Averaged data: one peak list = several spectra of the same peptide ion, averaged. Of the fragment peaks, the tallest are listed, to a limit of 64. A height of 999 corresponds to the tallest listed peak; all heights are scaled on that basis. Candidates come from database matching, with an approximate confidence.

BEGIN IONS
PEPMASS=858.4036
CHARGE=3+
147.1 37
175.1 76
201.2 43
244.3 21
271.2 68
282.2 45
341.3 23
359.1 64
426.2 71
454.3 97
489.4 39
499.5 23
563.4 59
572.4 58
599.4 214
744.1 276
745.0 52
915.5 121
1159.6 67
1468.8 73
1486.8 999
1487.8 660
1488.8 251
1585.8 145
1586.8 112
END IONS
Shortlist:
1. SSNSLPDSTVVPTEEDQSLSTHSR 90%
Modified residues: none
Elemental formula: C104H169N31O45
Intensity explained: 73%
Bond coverage: 5 of 23
Fragment assignments: 147.1 a2, 244.3 y2-18, 271.2 b3-18, 359.1 b4-17, 489.4 b5, 744.1 y13^2, 915.5 y8, 1159.6 y10, 1468.8 y13-18, 1486.8 y13, 1487.8 y13 iso1, 1585.8 y14, 1586.8 y14 iso1

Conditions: The sample originates from Zea mays. Spectra were acquired by HCD fragmentation. Low-resolution MS/MS; allow 0.5 m/z on fragment masses.